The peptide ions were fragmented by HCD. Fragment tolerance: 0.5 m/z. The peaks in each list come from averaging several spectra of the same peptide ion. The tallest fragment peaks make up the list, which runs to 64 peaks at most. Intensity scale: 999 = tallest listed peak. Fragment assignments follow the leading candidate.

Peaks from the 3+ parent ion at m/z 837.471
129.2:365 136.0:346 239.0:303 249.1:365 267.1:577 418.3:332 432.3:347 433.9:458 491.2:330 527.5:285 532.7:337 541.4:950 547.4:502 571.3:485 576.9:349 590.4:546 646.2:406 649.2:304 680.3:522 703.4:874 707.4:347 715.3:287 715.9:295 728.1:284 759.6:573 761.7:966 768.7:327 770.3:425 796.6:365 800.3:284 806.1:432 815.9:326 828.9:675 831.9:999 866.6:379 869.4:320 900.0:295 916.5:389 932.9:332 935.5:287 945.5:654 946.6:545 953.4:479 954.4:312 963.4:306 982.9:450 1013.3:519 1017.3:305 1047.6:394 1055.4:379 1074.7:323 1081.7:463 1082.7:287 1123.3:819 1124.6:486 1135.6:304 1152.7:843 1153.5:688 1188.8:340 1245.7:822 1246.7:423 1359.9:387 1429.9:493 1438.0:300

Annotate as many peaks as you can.
547.4	y5
646.2	y6 +V
759.6	y7 +L
945.5	y8 +W
1188.8	y10 +DK
1245.7	y11 +G
680.3	y12²⁺ +I
1429.9	y13 +A
715.3	y13²⁺
1013.3	y19²⁺
728.1	y20³⁺ +R
761.7	y21³⁺ +T
866.6	b8
433.9	b8²⁺
1081.7	b10 +SQ
541.4	b10²⁺
1152.7	b11 +A
576.9	b11²⁺
1438.0	b14 +IGD
932.9	b17²⁺ +KWL
982.9	b18²⁺ +V
129.2	y1-H2O
935.5	b9-H2O
1082.7	b10 13C
1153.5	b11 13C
1246.7	y11 13C

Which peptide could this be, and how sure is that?
VETRPIVASQAIGDKWLVTEGLK [0.99]

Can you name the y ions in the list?
y5, y6, y7, y8, y10, y11, y12, y13, y19, y20 and y21.

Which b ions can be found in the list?
b8, b10, b11, b14, b17 and b18.

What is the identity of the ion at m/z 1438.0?
The annotation at m/z 1438.0 is b14, which stands for the first 14 residues (VETRPIVASQAIGD), charge 1+.

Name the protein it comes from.
Multidrug efflux pump subunit AcrA (acrA, P0AE06), residues 332 to 354.